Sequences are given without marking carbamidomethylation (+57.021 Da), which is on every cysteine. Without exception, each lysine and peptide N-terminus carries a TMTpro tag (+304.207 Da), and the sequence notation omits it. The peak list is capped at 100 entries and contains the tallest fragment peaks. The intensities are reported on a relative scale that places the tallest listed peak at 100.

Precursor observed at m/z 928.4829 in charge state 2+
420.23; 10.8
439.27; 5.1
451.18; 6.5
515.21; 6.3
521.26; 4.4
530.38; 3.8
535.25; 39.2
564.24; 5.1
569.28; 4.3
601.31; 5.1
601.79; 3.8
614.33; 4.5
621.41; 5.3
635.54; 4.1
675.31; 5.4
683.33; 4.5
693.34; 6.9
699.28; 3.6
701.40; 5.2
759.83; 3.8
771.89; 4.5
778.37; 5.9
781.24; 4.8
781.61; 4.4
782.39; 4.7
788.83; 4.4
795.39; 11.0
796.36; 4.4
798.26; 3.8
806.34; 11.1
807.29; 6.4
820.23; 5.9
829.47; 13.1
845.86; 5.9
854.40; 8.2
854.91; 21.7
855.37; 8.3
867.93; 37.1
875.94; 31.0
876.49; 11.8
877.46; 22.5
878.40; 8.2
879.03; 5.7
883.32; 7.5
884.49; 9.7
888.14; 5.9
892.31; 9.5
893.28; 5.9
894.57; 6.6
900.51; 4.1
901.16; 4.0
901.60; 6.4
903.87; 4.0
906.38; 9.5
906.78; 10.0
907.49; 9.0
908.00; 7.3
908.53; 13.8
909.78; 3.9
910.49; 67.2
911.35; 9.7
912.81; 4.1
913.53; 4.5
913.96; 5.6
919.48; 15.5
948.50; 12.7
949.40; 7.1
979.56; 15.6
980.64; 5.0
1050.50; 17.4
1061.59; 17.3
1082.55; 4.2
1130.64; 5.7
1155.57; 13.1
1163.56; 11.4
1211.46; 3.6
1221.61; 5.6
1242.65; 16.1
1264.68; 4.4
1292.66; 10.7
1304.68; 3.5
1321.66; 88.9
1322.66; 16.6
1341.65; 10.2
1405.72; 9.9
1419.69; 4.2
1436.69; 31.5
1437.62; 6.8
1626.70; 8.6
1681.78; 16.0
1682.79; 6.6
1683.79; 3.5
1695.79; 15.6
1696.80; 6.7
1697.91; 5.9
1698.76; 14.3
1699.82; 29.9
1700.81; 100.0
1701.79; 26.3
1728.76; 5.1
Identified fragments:
* 451.18 = y3
* 795.39 = y6
* 908.53 = y7
* 979.56 = y8
* 1050.50 = y9
* 1163.56 = y10
* 1321.66 = y12
* 1436.69 = y13
* 420.23 = b1
* 535.25 = b2
* 693.34 = b4
* 806.34 = b5
* 877.46 = b6
* 948.50 = b7
* 1061.59 = b8
* 1221.61 = b9
* 1292.66 = b10
* 1405.72 = b11
* 1681.78 = b13
* 1304.68 = y12-NH3
* 1419.69 = y13-NH3
* 675.31 = b4-H2O
* 919.48 = precursor-H2O 2+
* 796.36 = y6 isotope
* 807.29 = b5 isotope
* 878.40 = b6 isotope
* 949.40 = b7 isotope
* 980.64 = y8 isotope
* 1322.66 = y12 isotope
* 1437.62 = y13 isotope
* 1682.79 = b13 isotope
Interpretation: DDGTLAALCALFER
Confidence: confident, 99%
Could also be: none close
Elemental formula: C74[13C]7H131N19[15N]2O26S; Calculated monoisotopic mass: 1854.9470 Da; Backbone bonds with an ion: 11 of 13; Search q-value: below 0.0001; Protein: Erythropoiesis-stimulating protein (KY5_0477c, A0A291Q1X6); Location: 250-263; Observed mass: 1854.951 Da

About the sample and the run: The material is from Streptomyces formicae. Sample conditions: material: whole-cell biomass; medium: SFM agar; time: 5 days growth. The proteins had been digested by trypsin. Acquisition: CID on Orbitrap Eclipse. Expect fragment mass errors of up to 0.5 m/z.